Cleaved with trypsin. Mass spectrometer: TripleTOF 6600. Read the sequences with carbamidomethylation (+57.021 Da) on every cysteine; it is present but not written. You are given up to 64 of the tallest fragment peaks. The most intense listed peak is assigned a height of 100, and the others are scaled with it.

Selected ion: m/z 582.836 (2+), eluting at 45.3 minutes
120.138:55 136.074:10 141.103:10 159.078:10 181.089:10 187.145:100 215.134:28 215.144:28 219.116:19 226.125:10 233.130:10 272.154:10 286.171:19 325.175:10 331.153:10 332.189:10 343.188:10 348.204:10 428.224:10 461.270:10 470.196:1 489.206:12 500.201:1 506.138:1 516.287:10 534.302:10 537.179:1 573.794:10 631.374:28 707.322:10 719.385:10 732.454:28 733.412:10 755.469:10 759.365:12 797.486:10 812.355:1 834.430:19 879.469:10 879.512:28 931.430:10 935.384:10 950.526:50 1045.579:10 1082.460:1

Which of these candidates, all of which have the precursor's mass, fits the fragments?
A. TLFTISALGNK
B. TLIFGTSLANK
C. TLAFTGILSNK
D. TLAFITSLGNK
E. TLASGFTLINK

(C)
b and y ions matched to peaks: 2 for A, 3 for B, 8 for C, 5 for D and 4 for E.

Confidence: near certain
What each peak is:
461.270: y(4)
631.374: y(6)
732.454: y(7)
879.512: y(8)
950.526: y(9)
215.144: b(2)
286.171: b(3)
534.302: b(5)
331.153: y(3)-NH3
1045.579: y(10)-H2O
516.287: b(5)-H2O
187.145: a(2)
159.078: TG internal
219.116: AF internal